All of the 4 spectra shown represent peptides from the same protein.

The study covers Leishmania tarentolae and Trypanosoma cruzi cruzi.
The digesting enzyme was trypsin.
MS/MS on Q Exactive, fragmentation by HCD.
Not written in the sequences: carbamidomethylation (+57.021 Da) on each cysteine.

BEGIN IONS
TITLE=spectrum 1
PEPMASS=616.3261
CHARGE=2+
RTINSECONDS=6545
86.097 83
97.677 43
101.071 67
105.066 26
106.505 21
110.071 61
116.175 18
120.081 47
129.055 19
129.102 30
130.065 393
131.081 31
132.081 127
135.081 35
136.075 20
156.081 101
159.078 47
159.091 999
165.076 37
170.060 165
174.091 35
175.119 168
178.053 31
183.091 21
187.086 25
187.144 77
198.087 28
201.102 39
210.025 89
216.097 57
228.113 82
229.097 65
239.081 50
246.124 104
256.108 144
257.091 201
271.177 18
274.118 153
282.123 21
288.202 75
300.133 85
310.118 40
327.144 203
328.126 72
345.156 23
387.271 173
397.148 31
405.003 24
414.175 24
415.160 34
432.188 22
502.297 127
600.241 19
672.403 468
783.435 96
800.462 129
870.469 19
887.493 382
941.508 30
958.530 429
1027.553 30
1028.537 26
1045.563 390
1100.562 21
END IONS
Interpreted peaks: 86.097 is L/I immonium; 101.071 is Q immonium; 131.081 is internal-SA-CO; 159.078 is internal-SA; 159.091 is W immonium; 175.119 is y1; 198.087 is internal-SQ-H2O; 216.097 is internal-SQ; 246.124 is a2; 256.108 is b2-H2O; 271.177 is y2-NH3; 274.118 is b2; 288.202 is y2; 327.144 is b3-H2O; 345.156 is b3; 387.271 is y3; 414.175 is b4-H2O; 432.188 is b4; 502.297 is y4; 600.241 is b6-NH3; 672.403 is y6; 783.435 is y7-NH3; 800.462 is y7; 870.469 is y8-NH3; 887.493 is y8; 941.508 is y9-NH3; 958.530 is y9; 1027.553 is y10-H2O; 1028.537 is y10-NH3; 1045.563 is y10
Top hit: WSASQGLDVLR
Certainty: 99%
Runners-up: none close

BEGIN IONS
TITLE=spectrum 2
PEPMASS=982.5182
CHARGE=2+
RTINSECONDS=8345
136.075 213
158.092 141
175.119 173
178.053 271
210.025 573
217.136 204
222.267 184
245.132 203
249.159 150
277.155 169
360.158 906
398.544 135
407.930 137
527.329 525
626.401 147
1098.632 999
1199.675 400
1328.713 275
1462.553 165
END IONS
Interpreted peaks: 136.075 is Y immonium; 158.092 is y1-NH3; 175.119 is y1; 217.136 is a2; 245.132 is b2; 249.159 is internal-LY-CO; 277.155 is internal-LY; 360.158 is b3; 527.329 is y5; 626.401 is y6; 1098.632 is y10; 1199.675 is y11; 1328.713 is y12
Top hit: LMDLYETPFDIVPVGVR
Certainty: 99%
Runners-up: none close

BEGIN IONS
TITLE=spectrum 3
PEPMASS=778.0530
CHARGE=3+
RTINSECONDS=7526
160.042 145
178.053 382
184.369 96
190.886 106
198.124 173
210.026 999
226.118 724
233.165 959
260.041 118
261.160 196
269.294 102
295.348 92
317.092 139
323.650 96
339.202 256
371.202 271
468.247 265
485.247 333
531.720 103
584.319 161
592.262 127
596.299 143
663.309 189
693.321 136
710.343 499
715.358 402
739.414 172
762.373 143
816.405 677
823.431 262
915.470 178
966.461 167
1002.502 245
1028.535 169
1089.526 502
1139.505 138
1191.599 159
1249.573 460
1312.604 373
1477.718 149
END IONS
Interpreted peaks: 233.165 is a2; 261.160 is b2; 339.202 is internal-PQL; 371.202 is y3; 468.247 is internal-PQLE; 485.247 is y4; 584.319 is y5; 710.343 is internal-PQLEQN; 715.358 is y6; 816.405 is y7; 915.470 is y8; 1002.502 is y9; 1089.526 is y10; 1249.573 is y11
Top hit: LFPQLEQNICSSVTMVNHSK
Certainty: 99%
Runners-up: none close
Probably co-isolated: TVLIHSTFELPQGFVASESNR [z=3] - 663.309 is y6; 762.373 is y7; 966.461 is y9; 1028.535 is b9

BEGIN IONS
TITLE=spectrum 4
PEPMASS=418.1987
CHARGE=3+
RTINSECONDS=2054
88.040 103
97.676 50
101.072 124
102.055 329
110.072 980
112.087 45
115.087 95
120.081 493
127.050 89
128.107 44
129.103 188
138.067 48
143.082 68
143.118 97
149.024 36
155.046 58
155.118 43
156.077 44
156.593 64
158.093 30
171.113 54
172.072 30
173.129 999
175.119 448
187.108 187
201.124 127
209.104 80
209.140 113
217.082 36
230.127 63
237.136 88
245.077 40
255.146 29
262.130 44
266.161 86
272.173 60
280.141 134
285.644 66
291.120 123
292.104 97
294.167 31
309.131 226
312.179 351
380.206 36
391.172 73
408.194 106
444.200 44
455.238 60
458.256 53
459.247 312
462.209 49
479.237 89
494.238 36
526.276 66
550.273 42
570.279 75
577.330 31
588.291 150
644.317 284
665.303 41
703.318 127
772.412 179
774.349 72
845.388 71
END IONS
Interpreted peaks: 88.040 is D immonium; 102.055 is E immonium; 110.072 is H immonium; 112.087 is R-NH3 immonium; 115.087 is internal-AA-CO; 120.081 is F immonium; 143.082 is internal-AA; 143.118 is internal-VA-CO; 155.046 is b2-NH3; 156.593 is y2²⁺; 158.093 is y1-NH3; 171.113 is internal-VA; 172.072 is b2; 175.119 is y1; 209.140 is internal-HV-CO; 217.082 is internal-DE-CO; 230.127 is y3²⁺; 237.136 is internal-HV; 245.077 is internal-DE; 285.644 is y4-H2O²⁺; 291.120 is b3-H2O; 292.104 is b3-NH3; 294.167 is y2-H2O; 309.131 is b3; 312.179 is y2; 391.172 is b4-NH3; 459.247 is y3; 462.209 is b5-NH3; 479.237 is b5; 550.273 is b6; 570.279 is y4-H2O; 588.291 is y4; 665.303 is b7; 703.318 is y5; 774.349 is y6; 845.388 is y7
Top hit: GNHVAADEFHR
Certainty: 99%
Runners-up: none close

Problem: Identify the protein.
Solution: Uncharacterized protein (LtaPh_3431100, A0A640KRZ0, Leishmania tarentolae).

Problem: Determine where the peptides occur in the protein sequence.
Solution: WSASQGLDVLR (18-28), LFPQLEQNICSSVTMVNHSK (267-286), GNHVAADEFHR (287-297), LMDLYETPFDIVPVGVR (926-942).

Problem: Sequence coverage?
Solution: Residue count: 59 covered of 1072 total (6%).